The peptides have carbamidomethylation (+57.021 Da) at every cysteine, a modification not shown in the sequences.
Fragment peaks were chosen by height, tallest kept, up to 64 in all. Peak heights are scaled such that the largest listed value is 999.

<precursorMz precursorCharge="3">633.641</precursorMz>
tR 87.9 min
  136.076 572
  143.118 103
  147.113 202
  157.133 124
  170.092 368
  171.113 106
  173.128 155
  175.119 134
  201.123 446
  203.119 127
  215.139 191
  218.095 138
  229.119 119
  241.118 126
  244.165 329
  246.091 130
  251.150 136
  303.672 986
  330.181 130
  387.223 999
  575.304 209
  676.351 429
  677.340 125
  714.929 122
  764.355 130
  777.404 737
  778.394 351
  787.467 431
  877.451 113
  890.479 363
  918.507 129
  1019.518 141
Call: NMTSLDFAEITTSTPE(me)K (prob. 85%)
Precursor neutral mass: 1897.901 Da
Annotation: 387.22 -> y(3)+; 777.40 -> y(7)+; 676.35 -> y(6)+; 890.48 -> y(8)+; 575.30 -> y(5)+; 147.11 -> y(1)+; 1019.52 -> y(9)+; 218.10 -> a(2)+; 246.09 -> b(2)+

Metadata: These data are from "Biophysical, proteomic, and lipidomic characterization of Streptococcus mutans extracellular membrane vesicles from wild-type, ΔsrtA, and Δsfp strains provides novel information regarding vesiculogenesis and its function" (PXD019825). Taxonomy: Streptococcus mutans serotype C. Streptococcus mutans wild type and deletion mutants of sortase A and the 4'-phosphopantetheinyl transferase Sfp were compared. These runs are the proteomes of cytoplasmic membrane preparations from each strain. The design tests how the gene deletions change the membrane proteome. The sample: material: cytoplasmic membrane; medium: Terleckyj defined medium; genotype: wild type. Digestion of the proteins employed trypsin. Acquired on Q Exactive HF.